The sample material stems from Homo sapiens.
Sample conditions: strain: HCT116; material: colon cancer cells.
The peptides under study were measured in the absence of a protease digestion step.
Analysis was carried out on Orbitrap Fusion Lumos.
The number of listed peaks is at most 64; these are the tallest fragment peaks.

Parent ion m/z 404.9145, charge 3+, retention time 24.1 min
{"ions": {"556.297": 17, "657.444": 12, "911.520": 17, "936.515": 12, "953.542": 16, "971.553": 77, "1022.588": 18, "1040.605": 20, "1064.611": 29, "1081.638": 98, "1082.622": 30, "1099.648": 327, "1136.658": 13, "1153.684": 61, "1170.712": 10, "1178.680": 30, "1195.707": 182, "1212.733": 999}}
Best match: RRNEQIRKL (confidence 90%)
Modified residues: none
Theoretical neutral mass: 1211.7211 Da
Error: +0.5 ppm
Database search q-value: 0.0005
Protein's organism: Homo sapiens
Precursor neutral mass: 1211.722 Da
Residues whose order the peaks leave open: R1-E4, Q5-R7
Assignments: b_4 = 556.297 | y_5 = 657.444 | b_7-NH3 = 936.515 | b_7 = 953.542 | b_8-NH3 = 1064.611 | b_8 = 1081.638 | precursor = 1212.733